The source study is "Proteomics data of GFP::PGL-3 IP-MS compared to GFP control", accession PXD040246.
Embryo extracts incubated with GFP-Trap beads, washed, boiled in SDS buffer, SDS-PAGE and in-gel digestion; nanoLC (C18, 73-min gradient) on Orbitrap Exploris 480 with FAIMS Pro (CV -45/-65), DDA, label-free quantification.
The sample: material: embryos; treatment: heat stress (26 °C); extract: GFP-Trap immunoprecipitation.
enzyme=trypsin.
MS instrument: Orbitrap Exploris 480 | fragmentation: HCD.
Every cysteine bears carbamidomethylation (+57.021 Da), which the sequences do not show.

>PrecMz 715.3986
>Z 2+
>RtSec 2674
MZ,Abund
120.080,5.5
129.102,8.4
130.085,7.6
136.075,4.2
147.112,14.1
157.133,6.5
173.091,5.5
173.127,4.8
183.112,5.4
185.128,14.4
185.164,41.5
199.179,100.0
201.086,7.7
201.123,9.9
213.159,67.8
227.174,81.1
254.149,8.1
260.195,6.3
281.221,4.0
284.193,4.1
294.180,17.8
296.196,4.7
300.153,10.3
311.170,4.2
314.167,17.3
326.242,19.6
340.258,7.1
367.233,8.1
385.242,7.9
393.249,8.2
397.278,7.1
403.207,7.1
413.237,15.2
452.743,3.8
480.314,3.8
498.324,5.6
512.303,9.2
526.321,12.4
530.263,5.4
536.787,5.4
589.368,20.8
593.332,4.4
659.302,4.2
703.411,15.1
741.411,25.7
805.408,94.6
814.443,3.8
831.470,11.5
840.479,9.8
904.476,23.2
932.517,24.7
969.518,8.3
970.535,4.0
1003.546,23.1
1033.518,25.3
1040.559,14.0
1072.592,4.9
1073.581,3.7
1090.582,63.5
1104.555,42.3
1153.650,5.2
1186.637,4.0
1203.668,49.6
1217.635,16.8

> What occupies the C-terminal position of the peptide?
Lysine (K).

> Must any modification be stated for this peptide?
Yes. To be listed: oxidation on M9.

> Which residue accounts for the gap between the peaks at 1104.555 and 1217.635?
Observed 113.080, residue mass 113.084, matched to leucine or isoleucine (L/I).

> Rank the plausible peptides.
  VLIAEVPTM[Oxidation]ALEK (0.90)

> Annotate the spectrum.
129.102 = y1-H2O, 130.085 = y1-NH3, 147.112 = y1, 185.164 = a2, 213.159 = b2, 300.153 = int(AEV), 314.167 = int(IAE), 326.242 = b3, 397.278 = b4, 403.207 = y7(2+), 413.237 = int(IAEV), 452.743 = y8(2+), 498.324 = a5, 526.321 = b5, 530.263 = int(PTM[Oxidation]AL), 659.302 = int(PTM[Oxidation]ALE), 741.411 = y7-CH4SO, 805.408 = y7, 840.479 = y8-CH4SO, 904.476 = y8, 969.518 = y9-CH4SO, 1033.518 = y9, 1040.559 = y10-CH4SO, 1104.555 = y10, 1217.635 = y11

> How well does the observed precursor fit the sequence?
The error is -5.0 ppm relative to the theoretical m/z of 715.4022.

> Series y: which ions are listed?
y1, y7, y8, y9, y10 and y11.